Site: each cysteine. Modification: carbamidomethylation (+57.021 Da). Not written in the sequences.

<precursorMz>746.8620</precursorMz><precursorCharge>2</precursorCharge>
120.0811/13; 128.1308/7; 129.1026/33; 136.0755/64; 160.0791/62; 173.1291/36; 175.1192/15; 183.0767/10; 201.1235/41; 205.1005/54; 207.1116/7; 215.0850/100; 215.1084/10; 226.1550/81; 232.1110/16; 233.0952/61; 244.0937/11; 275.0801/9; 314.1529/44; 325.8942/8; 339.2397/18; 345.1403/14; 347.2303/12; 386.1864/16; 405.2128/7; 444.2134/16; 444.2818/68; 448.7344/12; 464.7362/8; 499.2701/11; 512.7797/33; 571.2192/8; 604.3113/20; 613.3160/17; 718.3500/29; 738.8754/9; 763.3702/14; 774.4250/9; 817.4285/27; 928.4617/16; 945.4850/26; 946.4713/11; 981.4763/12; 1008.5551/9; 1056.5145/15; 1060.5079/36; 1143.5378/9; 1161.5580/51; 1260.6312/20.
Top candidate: MTVTDQVNCPKLS
P(correct): 0.99
Could also be: -
PTMs: only the fixed ones
Formula: C61H105N17O22S2
Calculated monoisotopic mass: 1491.7062 Da
Cleavages seen: 9 of 12
Measured neutral mass: 1491.709 Da
Assignments: 215.0850 is b2-H2O, 226.1550 is internal PK, 444.2818 is y4, 233.0952 is b2, 205.1005 is a2, 1161.5580 is y10, 314.1529 is b3-H2O, 201.1235 is y2-H2O, 1060.5079 is y9, 718.3500 is y6, 817.4285 is y7, 945.4850 is y8, 604.3113 is y5, 1260.6312 is y11, 339.2397 is internal PKL, 928.4617 is y8-NH3, 386.1864 is internal CPK, 345.1403 is internal TDQ, 347.2303 is y3, 499.2701 is internal CPKL, 244.0937 is internal DQ, 275.0801 is internal NC, 1143.5378 is y10-H2O, 464.7362 is y8-NH3^2

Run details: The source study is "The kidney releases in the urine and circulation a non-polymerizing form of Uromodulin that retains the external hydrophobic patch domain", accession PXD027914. Species of origin: Homo sapiens. Conditions of this sample: material: urine; method: Orbitrap Exploris 480, FAIMS 3 compensation voltages, 180 min gradient. Digested with trypsin. Fragmented using HCD.